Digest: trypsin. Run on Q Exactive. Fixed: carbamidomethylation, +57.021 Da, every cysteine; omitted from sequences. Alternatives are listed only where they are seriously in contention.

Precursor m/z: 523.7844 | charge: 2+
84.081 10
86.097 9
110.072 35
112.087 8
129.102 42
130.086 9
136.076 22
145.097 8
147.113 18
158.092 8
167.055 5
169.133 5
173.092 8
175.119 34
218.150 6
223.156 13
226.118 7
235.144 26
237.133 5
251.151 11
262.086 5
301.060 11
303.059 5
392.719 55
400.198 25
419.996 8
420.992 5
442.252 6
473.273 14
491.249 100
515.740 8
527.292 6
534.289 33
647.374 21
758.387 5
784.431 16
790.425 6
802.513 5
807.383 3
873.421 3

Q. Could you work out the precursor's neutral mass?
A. It is 1045.554 Da, since (m/z − 1.00728) × 2 gives that value.

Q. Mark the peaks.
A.
y1 +K	147.113
y2 +A	218.150
y6	534.289
y7 +I	647.374
y8 +H	784.431
y8++	392.719
y9++ +V	442.252
b3 +YVH	400.198
y1-H2O	129.102
y1-NH3	130.086
a2	235.144
internal AT-CO	145.097
internal AT	173.092
internal HI-CO	223.156
internal VH	237.133
internal HI	251.151
immonium K-NH3	84.081
immonium L/I	86.097
immonium H	110.072
immonium Y	136.076

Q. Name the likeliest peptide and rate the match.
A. YVHIGSATAK
Assignment confidence: confident

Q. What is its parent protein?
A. 3-oxoacyl-[acyl-carrier-protein] reductase (FRAAL3528, Q0RJY9), residues 131 to 140.